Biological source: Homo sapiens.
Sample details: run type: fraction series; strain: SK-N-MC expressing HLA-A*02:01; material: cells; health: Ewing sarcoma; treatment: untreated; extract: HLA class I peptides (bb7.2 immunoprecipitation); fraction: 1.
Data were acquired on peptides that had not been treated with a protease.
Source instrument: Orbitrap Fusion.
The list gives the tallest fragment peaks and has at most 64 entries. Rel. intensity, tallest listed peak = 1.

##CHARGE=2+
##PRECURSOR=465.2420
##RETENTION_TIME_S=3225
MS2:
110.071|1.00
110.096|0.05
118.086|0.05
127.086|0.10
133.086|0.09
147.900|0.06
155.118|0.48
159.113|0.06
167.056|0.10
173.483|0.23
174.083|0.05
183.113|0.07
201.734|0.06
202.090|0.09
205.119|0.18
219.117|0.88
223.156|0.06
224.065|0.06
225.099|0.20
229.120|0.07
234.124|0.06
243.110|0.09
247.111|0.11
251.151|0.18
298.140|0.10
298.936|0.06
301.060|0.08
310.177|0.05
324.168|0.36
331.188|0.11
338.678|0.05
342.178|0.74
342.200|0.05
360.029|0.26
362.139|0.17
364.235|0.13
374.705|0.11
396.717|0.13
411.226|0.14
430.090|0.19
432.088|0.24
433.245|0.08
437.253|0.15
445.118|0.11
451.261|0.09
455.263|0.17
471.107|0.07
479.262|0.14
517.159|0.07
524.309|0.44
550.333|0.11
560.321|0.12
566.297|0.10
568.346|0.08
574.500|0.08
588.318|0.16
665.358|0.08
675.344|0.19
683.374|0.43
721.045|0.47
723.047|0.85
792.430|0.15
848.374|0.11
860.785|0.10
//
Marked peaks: 110.071 imm. H | 219.117 a2 | 342.178 y3 | 524.309 b5-CH4SO | 683.374 y6 | 324.168 y3-H2O | 205.119 y2 | 362.139 b3 | 455.263 y4 | 437.253 y4-H2O | 411.226 b4-CH4SO | 479.262 DIIH internal | 364.235 IIH internal | 550.333 y5-H2O | 247.111 b2 | 298.140 b3-CH4SO | 433.245 precursor-CH4SO++ | 665.358 y6-H2O | 568.346 y5 | 183.113 b2-CH4SO | 118.086 y1
Peptide call: M[Oxidation]VDIIHSV (99%)
Formula: C40H68N10O13S
Calculated monoisotopic mass: 928.4688 Da
Precursor error: +0.7 ppm
Matched intensity: 48%
Cleavages seen: 6 of 7
Protein's organism: Homo sapiens
Precursor neutral mass: 928.469 Da